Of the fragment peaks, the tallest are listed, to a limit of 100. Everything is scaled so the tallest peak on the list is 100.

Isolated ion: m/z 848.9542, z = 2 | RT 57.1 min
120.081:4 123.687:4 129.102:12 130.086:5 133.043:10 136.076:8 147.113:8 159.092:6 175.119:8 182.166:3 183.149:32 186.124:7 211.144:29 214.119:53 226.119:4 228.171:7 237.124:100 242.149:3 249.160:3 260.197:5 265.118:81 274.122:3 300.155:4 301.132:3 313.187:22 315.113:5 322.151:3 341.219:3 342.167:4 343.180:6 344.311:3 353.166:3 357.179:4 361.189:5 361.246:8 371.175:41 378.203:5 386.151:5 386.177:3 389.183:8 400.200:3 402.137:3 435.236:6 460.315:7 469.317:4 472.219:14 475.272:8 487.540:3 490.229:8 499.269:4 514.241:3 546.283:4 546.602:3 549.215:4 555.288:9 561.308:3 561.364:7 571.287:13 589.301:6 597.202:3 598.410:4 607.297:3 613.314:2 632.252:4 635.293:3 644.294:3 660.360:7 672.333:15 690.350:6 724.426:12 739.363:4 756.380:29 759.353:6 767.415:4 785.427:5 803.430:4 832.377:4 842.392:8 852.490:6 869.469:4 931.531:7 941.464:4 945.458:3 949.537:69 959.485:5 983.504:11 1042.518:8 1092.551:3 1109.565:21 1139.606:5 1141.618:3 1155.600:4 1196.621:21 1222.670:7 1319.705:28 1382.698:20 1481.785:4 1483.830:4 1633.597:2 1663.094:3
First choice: TYIPLC[Carbamidomethyl]PGAYTVTIK
Estimated probability: 99%
Formula: C79H125N17O22S; Theoretical neutral mass: 1695.8906 Da; Precursor mass error: +1.9 ppm; Matched intensity: 57%; Backbone bonds with an ion: 11 of 14; Source protein: Filamin-A (FLNA, P21333); Protein's organism: Homo sapiens; Stretches of unproven order: T1-Y2, P4-L5, G8-A9
Peak labels: 129.102: y1-H2O; 130.086: y1-NH3; 133.043: imm. C(cam); 136.076: imm. Y; 147.113: y1; 183.149: int(IP-CO); 211.144: int(IP); 226.119: int(PGA); 237.124: a2; 260.197: y2; 265.118: b2; 274.122: int(LC[Carbamidomethyl]); 315.113: int(C[Carbamidomethyl]PG); 361.246: y3; 371.175: int(PLC[Carbamidomethyl]); 378.203: b3; 386.151: int(C[Carbamidomethyl]PGA); 389.183: int(PGAY); 460.315: y4; 475.272: y9(2+); 490.229: int(PGAYT); 546.283: y10-H2O(2+); 555.288: y10(2+); 561.364: y5; 589.301: int(PGAYTV); 660.360: y12(2+); 724.426: y6; 852.490: y8; 931.531: y9-H2O; 949.537: y9; 1092.551: y10-NH3; 1109.565: y10; 1319.705: y12

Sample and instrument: The sample was obtained from Homo sapiens. The sample: clinical group: histologically normal; time: adult; material: monocytes; extract: basic reversed-phase peptide fractionation; method: basic reversed-phase fractionation, LTQ Orbitrap Elite; fraction: 03. Peptide fragmentation: HCD.